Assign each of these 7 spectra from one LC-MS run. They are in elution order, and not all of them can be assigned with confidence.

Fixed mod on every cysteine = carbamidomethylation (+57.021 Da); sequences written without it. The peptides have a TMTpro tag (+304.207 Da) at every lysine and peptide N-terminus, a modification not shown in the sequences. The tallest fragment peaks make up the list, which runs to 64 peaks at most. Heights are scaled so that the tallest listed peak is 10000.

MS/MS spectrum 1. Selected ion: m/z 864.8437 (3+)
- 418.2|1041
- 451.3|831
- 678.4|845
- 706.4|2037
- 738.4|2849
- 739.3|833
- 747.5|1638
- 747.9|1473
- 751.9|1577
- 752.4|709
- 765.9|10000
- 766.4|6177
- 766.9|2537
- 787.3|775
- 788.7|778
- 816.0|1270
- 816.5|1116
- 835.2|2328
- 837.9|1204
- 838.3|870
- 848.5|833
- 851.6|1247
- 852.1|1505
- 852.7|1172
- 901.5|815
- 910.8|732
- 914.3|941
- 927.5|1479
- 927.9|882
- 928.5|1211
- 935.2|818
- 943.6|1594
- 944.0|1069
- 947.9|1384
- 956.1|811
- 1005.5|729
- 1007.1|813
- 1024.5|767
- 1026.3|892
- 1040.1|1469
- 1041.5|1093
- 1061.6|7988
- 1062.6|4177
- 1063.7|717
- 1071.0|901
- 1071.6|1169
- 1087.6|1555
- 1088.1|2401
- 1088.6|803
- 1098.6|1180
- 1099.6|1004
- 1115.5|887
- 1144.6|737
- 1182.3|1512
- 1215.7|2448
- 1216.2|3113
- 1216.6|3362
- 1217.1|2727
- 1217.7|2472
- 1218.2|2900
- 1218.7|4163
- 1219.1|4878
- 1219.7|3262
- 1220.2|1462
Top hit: IGACPSAHKPLLGTEK selected as M+1
Certainty: near certain, 99%
Alternatives: none found
Chemical formula: C97[13C]21H198N24[15N]6O31S | Calculated monoisotopic mass: 2590.5087 Da | Backbone bonds with an ion: 8 of 15
Fragment assignments: y1 451.3 | y4 738.4 | y7 1061.6 | y8++ 747.5 | y9++ 816.0 | y15++ 1088.1 | b1 418.2 | b4 706.4 | b8 1098.6 | b9++ 765.9 | b12++ 927.5 | b13++ 956.1 | b15++ 1071.0 | y5 or y10++ 851.6 | y12++ or b7-H2O 943.6 | y4 M+1 739.3 | y7 M+1 1062.6 | b8 M+1 1099.6

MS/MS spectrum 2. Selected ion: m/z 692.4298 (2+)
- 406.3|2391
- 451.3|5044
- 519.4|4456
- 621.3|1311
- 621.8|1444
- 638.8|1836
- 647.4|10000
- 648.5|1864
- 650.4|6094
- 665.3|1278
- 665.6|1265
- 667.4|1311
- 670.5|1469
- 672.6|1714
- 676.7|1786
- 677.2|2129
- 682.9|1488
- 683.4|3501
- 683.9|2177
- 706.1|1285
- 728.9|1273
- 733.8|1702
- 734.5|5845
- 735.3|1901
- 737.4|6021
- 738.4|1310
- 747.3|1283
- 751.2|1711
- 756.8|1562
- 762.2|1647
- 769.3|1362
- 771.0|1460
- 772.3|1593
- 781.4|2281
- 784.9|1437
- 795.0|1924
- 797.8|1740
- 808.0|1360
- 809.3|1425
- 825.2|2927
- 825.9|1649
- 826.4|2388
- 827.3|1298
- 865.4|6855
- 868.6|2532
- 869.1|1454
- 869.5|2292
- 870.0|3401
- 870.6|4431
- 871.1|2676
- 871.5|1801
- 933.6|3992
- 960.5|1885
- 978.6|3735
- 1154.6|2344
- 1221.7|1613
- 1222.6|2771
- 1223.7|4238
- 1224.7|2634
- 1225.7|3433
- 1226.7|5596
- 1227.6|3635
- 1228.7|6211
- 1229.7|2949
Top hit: TIMSPVK
Certainty: near certain, 98%
Alternatives: none found
Chemical formula: C50[13C]14H112N10[15N]4O16S | Calculated monoisotopic mass: 1382.8453 Da | Precursor error: -0.1 ppm | Backbone bonds with an ion: 5 of 6
Fragment assignments: y1 451.3 | y3 647.4 | y4 734.5 | y5 865.4 | y6 978.6 | b1 406.3 | b2 519.4 | b3 650.4 | b4 737.4 | b6 933.6 | precursor-H2O++ 683.4 | y3 M+1 648.5 | y4 M+1 735.3 | b4 M+1 738.4

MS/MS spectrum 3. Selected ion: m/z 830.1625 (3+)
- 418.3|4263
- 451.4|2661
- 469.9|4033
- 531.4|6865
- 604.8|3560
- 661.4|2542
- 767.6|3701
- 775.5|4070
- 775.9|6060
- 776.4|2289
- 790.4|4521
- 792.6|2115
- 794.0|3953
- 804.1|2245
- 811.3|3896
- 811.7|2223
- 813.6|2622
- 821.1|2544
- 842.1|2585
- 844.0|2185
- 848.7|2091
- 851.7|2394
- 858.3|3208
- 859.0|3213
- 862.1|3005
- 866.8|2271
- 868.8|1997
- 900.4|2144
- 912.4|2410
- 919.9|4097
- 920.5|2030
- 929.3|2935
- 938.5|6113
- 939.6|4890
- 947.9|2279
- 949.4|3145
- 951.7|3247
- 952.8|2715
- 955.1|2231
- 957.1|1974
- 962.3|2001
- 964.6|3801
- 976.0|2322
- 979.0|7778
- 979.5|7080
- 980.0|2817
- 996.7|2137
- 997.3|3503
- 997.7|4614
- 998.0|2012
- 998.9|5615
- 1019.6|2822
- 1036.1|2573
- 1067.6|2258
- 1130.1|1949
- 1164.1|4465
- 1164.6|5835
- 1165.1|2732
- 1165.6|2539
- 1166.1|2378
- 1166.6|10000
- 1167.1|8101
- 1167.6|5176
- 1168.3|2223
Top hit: LIPHTINDLVEPPKHR selected as M+1
Certainty: near certain, 99%
Alternatives: none found
Chemical formula: C101[13C]14H189N27[15N]4O29 | Calculated monoisotopic mass: 2486.4619 Da | Backbone bonds with an ion: 8 of 15
Fragment assignments: y5 938.5 | y6 1067.6 | y7 1166.6 | y11++ 811.3 | y12++ 862.1 | y14++ 979.0 | b1 418.3 | b2 531.4 | b8++ 604.8 | b9++ 661.4 | b11++ 775.9 | y5-H2O 920.5

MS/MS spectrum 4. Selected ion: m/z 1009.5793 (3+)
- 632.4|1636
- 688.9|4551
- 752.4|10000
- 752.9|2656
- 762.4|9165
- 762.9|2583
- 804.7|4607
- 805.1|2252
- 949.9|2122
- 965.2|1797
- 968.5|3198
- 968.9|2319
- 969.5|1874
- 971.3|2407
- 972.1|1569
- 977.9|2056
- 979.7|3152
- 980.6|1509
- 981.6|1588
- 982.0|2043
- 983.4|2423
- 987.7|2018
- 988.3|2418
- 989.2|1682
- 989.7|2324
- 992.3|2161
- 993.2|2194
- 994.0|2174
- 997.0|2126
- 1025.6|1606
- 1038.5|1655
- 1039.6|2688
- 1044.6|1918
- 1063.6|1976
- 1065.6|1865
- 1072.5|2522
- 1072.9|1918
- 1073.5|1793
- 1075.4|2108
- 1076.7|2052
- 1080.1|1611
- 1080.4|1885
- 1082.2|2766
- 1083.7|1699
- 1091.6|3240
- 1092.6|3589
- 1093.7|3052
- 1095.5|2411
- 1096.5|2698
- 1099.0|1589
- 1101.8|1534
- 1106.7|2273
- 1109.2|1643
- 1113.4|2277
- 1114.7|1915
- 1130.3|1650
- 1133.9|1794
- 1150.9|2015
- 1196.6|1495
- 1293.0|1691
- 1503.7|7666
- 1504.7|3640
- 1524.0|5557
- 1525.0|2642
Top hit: unidentified

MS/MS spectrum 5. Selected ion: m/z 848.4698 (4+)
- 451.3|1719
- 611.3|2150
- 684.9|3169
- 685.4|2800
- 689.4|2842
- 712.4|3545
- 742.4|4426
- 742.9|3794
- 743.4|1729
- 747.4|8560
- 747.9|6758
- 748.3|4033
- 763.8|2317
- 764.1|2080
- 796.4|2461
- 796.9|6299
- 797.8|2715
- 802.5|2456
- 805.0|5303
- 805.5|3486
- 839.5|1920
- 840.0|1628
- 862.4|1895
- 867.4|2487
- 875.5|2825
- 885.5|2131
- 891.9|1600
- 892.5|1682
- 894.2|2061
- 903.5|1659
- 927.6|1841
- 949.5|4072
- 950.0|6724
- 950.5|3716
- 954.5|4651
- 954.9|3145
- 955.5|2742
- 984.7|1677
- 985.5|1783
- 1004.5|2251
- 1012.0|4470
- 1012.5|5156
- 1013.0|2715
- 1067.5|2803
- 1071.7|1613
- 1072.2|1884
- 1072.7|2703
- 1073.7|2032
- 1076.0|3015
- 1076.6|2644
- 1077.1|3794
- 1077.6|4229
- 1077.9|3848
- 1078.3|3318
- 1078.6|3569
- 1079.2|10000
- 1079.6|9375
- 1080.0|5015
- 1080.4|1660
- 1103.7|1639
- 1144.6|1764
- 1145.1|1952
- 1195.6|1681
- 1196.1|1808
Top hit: VVSVLTVTHQDWLN[+0.9840]GKEYTCK
Certainty: near certain, 98%
Alternatives: none found
Chemical formula: C134[13C]21H247N31[15N]6O44S | Calculated monoisotopic mass: 3389.8475 Da | Precursor error: +0.8 ppm | Backbone bonds with an ion: 15 of 20
Fragment assignments: y1 451.3 | y2 611.3 | y3 712.4 | y4 875.5 | y5 1004.5 | y10++ 954.5 | y11++ 1012.5 | y12++ 1076.0 | y13++ 1145.1 | y14++ 1195.6 | b4 689.4 | b5 802.5 | b6 903.5 | b8 1103.7 | b10++ 684.9 | b11++ 742.4 | b13++ 891.9 | b14++ 950.0 | b6-H2O 885.5 | b7-H2O 984.7

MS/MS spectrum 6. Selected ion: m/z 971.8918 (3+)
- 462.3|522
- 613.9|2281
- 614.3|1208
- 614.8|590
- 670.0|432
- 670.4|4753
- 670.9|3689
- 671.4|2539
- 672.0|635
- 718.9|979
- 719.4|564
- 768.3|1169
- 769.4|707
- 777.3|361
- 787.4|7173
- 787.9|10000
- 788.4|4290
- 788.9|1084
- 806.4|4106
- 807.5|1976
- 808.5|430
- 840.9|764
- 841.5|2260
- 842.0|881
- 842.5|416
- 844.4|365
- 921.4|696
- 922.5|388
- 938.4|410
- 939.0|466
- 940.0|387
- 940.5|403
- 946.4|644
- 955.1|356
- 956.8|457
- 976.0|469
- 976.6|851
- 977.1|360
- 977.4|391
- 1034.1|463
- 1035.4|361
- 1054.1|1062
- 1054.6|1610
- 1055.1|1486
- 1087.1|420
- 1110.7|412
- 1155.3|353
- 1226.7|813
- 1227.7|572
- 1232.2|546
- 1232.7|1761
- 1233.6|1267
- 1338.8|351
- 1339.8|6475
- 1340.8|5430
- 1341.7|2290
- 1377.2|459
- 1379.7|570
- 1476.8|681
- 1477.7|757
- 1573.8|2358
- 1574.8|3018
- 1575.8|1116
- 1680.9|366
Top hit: KADVGFLPPFPTLDPEEK selected as M+1
Certainty: near certain, 99%
Alternatives: none found
Chemical formula: C118[13C]21H217N23[15N]6O37 | Calculated monoisotopic mass: 2911.6517 Da | Backbone bonds with an ion: 8 of 17
Fragment assignments: y4 806.4 | y5 921.4 | y8 1232.7 | y9 1379.7 | y10 1476.8 | y11 1573.8 | y11++ 787.9 | b3++ 462.3 | b6 1226.7 | b6++ 613.9 | b7 1339.8 | b7++ 670.4 | b8++ 718.9 | b10 1680.9 | b10++ 841.5 | b14++ 1054.1 | y4 M+1 807.5 | y5 M+1 922.5 | b6 M+1 1227.7 | y8 M+1 1233.6 | b7 M+1 1340.8 | y10 M+1 1477.7

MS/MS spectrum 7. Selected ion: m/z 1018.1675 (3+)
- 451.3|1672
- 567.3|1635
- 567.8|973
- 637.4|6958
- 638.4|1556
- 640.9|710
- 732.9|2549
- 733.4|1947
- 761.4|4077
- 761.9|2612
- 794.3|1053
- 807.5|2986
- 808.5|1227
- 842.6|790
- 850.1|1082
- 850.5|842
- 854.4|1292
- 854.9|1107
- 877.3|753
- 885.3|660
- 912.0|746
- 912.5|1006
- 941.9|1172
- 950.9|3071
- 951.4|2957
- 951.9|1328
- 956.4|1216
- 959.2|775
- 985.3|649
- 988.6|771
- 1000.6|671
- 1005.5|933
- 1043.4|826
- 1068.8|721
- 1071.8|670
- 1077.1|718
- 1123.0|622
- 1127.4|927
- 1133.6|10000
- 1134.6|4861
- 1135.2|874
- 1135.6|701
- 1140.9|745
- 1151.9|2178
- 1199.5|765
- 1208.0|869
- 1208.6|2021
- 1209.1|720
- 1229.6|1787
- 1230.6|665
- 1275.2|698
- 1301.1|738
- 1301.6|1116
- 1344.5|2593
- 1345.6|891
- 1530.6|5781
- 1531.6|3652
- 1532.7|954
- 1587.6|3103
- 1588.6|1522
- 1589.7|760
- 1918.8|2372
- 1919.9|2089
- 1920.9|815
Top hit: EQCSFSWDWGPSFPTQGIWK selected as M+1
Certainty: near certain, 98%
Alternatives: none found
Chemical formula: C130[13C]14H201N29[15N]4O38S | Calculated monoisotopic mass: 3050.4882 Da | Backbone bonds with an ion: 12 of 19
Fragment assignments: y1 451.3 | y2 637.4 | y4 807.5 | y7 1133.6 | y7++ 567.3 | y8++ 640.9 | y10++ 732.9 | y11++ 761.4 | y12++ 854.4 | y13++ 912.5 | b5 956.4 | b6 1043.4 | b7 1229.6 | b8 1344.5 | b9 1530.6 | b10 1587.6 | b10++ 794.3 | b13 1918.8 | b16++ 1123.0 | b17++ 1151.9 | b18++ 1208.0 | b12-H2O++ 877.3 | b13-H2O++ 950.9 | y2 M+1 638.4 | y4 M+1 808.5 | y7 M+1 1134.6 | b7 M+1 1230.6 | b8 M+1 1345.6 | b9 M+1 1531.6 | b10 M+1 1588.6 | b13 M+1 1919.9

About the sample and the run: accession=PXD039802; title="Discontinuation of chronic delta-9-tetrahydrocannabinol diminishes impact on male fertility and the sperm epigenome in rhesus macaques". The origin of the sample is Macaca mulatta. Sample conditions: run type: fraction series; material: seminal fluid; mixed conditions: pre-THC, moderate THC, heavy THC and post-discontinuation samples plus pooled reference. Protein cleavage by trypsin. Spectrometer: Orbitrap Fusion. Fragments were measured at unit resolution, so match them within 0.5 m/z.